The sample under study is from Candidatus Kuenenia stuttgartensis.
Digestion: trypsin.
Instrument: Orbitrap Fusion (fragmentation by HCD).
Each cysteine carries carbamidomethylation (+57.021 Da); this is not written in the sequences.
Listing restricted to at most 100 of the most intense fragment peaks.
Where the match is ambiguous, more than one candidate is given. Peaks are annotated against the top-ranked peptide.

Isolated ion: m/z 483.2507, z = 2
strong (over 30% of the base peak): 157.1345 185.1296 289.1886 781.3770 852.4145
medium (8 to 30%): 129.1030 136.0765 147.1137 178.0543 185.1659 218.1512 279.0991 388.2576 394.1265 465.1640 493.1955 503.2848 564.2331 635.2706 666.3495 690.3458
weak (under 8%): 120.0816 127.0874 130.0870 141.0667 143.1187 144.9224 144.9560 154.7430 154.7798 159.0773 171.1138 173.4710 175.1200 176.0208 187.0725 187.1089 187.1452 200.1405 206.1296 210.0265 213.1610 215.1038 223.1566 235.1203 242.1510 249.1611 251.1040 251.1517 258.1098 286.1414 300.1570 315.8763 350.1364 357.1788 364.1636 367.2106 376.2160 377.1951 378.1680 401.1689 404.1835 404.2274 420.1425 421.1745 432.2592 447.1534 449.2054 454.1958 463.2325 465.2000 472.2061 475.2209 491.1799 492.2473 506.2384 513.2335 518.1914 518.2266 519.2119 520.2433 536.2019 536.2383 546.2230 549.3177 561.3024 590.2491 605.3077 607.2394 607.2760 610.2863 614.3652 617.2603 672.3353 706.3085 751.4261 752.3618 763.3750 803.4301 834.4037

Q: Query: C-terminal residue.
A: Lysine [K].

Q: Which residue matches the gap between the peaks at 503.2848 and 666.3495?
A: Gap of 163.0647 observed, consistent with residue mass 163.0633 for tyrosine (Y).

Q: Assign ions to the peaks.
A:
ion	m/z
y(1)-H2O	129.10
y(1)-NH3	130.09
imm. Y	136.08
int VA-CO	143.12
y(1)	147.11
a(2)	157.13
int AD-CO	159.08
int VA	171.11
b(2)	185.13
int AD	187.07
int DV-CO	187.11
y(2)-H2O	200.14
int DV	215.10
y(2)	218.15
int VAA	242.15
int DY-CO	251.10
int DY	279.10
int DVA	286.14
y(3)	289.19
b(3)	300.16
int ADY	350.14
int DVAA	357.18
int YDV	378.17
y(4)	388.26
int DYD	394.13
int YDVA	449.21
int ADYD	465.16
int DYDV	493.20
y(5)	503.28
y(6)	666.35
y(7)	781.38
y(8)-H2O	834.40
y(8)	852.41

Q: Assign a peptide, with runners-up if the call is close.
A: IADYDVAAK
Estimated probability: 0.99

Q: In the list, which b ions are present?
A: b2 and b3.

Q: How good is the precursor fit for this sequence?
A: Since the calculated m/z is 483.2506, the error works out to +0.3 ppm.

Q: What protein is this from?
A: DNA-directed RNA polymerase subunit beta (rpoB, Q1Q128, Kuenenia stuttgartiensis), residues 216 to 224.